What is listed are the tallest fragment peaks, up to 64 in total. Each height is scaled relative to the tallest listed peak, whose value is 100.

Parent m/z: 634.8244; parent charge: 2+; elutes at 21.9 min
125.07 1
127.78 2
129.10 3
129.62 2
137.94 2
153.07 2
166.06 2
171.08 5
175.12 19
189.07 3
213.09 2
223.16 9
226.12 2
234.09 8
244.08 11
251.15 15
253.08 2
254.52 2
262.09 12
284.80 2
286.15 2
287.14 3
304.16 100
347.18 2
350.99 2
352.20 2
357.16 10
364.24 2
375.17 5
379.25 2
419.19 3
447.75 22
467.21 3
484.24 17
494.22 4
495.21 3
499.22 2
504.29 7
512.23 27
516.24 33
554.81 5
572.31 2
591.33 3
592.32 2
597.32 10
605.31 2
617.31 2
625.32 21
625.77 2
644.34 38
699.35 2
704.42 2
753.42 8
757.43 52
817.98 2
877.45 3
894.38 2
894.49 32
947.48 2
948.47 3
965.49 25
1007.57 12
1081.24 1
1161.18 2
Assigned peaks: 175.12 is y1; 304.16 is y2; 419.19 is y3; 516.24 is y4; 644.34 is y5; 757.43 is y6; 894.49 is y7; 447.75 is y7²⁺; 1007.57 is y8; 504.29 is y8²⁺; 554.81 is y9²⁺; 262.09 is b2; 375.17 is b3; 512.23 is b4; 625.32 is b5; 753.42 is b6; 965.49 is b8; 286.15 is y2-H2O; 287.14 is y2-NH3; 499.22 is y4-NH3; 877.45 is y7-NH3; 244.08 is b2-H2O; 357.16 is b3-H2O; 494.22 is b4-H2O; 947.48 is b8-H2O; 948.47 is b8-NH3; 234.09 is a2; 347.18 is a3; 484.24 is a4; 597.32 is a5; 213.09 is PD internal; 223.16 is LH-CO internal; 251.15 is LH internal; 352.20 is TLH internal; 364.24 is LHL internal; 379.25 is HLK internal
Proposed peptides:
* C(cam)TLHLKPDER - almost certain
Error: -0.0 ppm
Intensity explained: 90%
Backbone bonds with an ion: 9 of 9
Source protein: Myosin-2 essential light chain isoform X1 (LOC113506308, A0A7E5WVS6)
Protein positions: 57-66
Order taken from the database: none

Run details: Sampled organism(s): Trichoplusia ni. Recorded for this sample: strain: High Five cells; material: purified recombinant human UBR4/KCMF1/CALM1 complex with copurified insect proteins; extract: HisTrap affinity and size-exclusion purification. Digest: trypsin. Instrument: Orbitrap Exploris 480 (fragmentation by HCD).